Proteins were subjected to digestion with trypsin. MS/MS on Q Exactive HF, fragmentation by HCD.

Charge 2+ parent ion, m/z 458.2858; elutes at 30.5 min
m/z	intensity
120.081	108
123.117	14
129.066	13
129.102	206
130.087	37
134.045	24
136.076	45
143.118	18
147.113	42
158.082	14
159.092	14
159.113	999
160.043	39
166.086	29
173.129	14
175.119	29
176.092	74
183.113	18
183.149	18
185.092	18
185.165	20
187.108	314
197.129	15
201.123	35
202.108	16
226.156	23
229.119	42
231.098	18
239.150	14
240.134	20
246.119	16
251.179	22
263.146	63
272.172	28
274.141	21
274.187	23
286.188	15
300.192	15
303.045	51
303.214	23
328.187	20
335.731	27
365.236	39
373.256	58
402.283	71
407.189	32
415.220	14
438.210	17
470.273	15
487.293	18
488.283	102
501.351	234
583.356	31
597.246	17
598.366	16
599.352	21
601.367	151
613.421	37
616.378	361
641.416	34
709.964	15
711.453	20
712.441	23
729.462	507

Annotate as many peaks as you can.
y1 at 147.113; y2 at 303.214; y3 at 402.283; y4 at 501.351; y4^2 at 251.179; y5 at 616.378; y6 at 729.462; y6^2 at 365.236; b2 at 187.108; b3 at 300.192; b4 at 415.220; y1-18 at 129.102; y1-17 at 130.087; y2-17 at 286.188; y5-18 at 598.366; y5-17 at 599.352; y6-18 at 711.453; y6-17 at 712.441; a2 at 159.113; internal LD-28 at 201.123; internal LD at 229.119; internal VLD at 328.187; internal DVVR at 470.273

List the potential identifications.
SVLDVVRK - firm